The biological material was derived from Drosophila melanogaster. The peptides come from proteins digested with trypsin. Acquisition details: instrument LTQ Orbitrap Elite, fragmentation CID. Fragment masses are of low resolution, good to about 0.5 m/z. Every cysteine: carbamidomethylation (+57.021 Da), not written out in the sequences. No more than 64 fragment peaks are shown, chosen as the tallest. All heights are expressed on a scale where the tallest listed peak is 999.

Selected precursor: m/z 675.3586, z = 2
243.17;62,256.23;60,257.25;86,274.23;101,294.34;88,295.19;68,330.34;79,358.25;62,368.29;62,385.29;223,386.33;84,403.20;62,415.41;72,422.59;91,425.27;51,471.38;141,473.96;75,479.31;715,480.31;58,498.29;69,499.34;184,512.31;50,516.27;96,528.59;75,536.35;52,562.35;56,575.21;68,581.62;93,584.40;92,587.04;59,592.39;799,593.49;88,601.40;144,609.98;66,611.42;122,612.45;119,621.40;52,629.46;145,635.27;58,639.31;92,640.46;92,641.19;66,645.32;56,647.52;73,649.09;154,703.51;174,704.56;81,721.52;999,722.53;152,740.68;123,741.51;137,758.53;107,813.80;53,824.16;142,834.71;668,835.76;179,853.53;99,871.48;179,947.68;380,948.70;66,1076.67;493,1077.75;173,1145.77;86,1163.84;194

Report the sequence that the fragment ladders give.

Precursor (2+) at m/z 675.3586: neutral mass 1348.703 Da.

Start at 19.018 (water plus a proton) and follow the y series from the C-terminus:
y2 294.34: +275.32 = possibly C(+57.02) + D, or F + K/Q, or K/Q + M(+15.99)
y3 422.59: +128.25 = K/Q
y4 479.31: +56.72 = G
y5 592.39: +113.08 = L/I
y6 721.52: +129.13 = E
y7 834.71: +113.19 = L/I
y8 947.68: +112.97 = L/I
y9 1076.67: +128.99 = E
y10 1163.84: +87.17 = S
MH+ - last y ion: 185.87 = W

For the b series, read from the N-terminus and start from a proton (1.007):
b2 274.23: +273.22 = possibly C(+57.02) + L/I, or S + W
b3 403.20: +128.97 = E
b4 516.27: +113.07 = L/I
b5 629.46: +113.19 = L/I
b6 758.53: +129.07 = E
b7 871.48: +112.95 = L/I

Result: WSELLELG(K/Q)[275.32], incomplete where a mass is shown. L is written for L/I.

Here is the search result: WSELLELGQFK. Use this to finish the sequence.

FK weighs 275.163, for the gap of 275.32.
The whole peptide comes to 1348.703 Da, against 1348.703 measured.

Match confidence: 99%
What each peak is:
  256.23 b2-H2O
  274.23 b2
  294.34 y2
  385.29 b3-H2O
  403.20 b3
  422.59 y3
  479.31 y4
  480.31 y4 M+1
  498.29 b4-H2O
  516.27 b4
  592.39 y5
  593.49 y5 M+1
  601.40 a5
  611.42 b5-H2O
  629.46 b5
  703.51 y6-H2O
  704.56 y6-H2O M+1
  721.52 y6
  722.53 y6 M+1
  758.53 b6
  834.71 y7
  835.76 y7 M+1
  853.53 b7-H2O
  871.48 b7
  947.68 y8
  948.70 y8 M+1
  1076.67 y9
  1077.75 y9 M+1
  1145.77 y10-H2O
  1163.84 y10